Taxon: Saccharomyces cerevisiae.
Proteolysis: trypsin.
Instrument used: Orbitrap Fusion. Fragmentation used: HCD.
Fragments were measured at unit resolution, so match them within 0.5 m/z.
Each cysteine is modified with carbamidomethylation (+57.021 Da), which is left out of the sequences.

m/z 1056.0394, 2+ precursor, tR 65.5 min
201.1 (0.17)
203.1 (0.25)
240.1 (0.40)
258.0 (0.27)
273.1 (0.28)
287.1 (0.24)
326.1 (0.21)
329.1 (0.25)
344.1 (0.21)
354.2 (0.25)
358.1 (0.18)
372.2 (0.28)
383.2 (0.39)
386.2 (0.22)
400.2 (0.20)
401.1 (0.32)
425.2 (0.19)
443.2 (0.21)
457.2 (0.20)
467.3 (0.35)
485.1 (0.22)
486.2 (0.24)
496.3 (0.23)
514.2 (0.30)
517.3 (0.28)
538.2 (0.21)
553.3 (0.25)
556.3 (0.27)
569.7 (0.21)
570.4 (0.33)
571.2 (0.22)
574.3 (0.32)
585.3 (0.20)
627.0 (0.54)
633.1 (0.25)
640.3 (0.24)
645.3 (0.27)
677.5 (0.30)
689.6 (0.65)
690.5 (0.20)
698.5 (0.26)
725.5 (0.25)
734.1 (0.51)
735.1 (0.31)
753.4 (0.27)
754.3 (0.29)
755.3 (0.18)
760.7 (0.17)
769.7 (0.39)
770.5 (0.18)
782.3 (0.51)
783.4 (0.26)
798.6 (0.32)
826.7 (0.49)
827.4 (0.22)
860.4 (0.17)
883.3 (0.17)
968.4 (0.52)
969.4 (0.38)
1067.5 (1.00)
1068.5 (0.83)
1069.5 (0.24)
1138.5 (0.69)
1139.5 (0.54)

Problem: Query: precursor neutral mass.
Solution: Neutral mass = 2 × (m/z − 1.00728) = 2110.064 Da.

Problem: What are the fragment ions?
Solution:
- 203.1: y2 +LA
- 574.3: y7
- 860.4: y11
- 273.1: b3 +SAN
- 386.2: b4 +L
- 782.3: b8
- 968.4: b9 +W
- 1067.5: b10 +V
- 1138.5: b11 +A
- 556.3: y7-18
- 358.1: a4
- 754.3: a8
- 517.3: b5 or y6
- 645.3: b7 or y8
- 698.5: b14^2 or y9-18
- 734.1: y16^2 or b15^2
- 783.4: b8+i
- 969.4: b9+i
- 1068.5: b10+i
- 1139.5: b11+i

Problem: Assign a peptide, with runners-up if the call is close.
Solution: SANLMAGHWVAISGAAGGLGSLA (prob. 99%)

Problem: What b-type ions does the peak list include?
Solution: b3, b4, b8, b9, b10 and b11.

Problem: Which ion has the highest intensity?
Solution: mz=1067.5; ion=b10; description=the first 10 residues (SANLMAGHWV), charge 1+

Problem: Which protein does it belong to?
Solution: Alcohol dehydrogenase 1 (ADH1, P00330), residues 165 to 187.